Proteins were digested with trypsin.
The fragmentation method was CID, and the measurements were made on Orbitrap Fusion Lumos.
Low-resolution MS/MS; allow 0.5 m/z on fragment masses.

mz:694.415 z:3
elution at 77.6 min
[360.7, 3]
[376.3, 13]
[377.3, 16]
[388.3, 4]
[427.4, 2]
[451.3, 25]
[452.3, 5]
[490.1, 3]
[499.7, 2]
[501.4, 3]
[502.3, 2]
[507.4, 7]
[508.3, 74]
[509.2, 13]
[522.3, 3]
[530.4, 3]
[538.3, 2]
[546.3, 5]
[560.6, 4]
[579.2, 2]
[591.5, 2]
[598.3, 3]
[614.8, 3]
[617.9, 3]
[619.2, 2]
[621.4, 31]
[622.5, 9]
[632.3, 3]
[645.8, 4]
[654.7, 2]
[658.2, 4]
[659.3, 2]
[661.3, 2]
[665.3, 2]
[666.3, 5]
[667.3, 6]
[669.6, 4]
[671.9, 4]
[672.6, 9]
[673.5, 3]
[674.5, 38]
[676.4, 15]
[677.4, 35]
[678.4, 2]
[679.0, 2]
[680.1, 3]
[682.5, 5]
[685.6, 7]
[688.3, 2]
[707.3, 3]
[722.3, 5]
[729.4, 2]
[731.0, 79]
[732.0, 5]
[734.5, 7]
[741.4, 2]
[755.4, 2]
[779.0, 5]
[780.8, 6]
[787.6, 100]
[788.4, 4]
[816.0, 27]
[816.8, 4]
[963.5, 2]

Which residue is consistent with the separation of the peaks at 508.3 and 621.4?
Peak-to-peak difference 113.1; matches leucine or isoleucine (L/I), residue mass 113.1.

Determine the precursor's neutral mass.
That works out to 2080.223 Da: (m/z − 1.00728) × 3.

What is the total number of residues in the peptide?
Residue count: 14.

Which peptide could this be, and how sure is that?
(+304.21)-VANSPTM(+15.99)VNLLLGK(+304.21)
Posterior probability: 99%

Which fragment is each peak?
787.6 -> b12(2+) | 731.0 -> b11(2+) | 508.3 -> y2 | 674.5 -> b10(2+) | 621.4 -> y3 | 816.0 -> b13(2+) | 451.3 -> y1 | 676.4 -> b4 | 509.2 -> y2+i | 376.3 -> a1 | 622.5 -> y3+i | 734.5 -> y4 | 452.3 -> y1+i

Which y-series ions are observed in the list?
y1, y2, y3 and y4.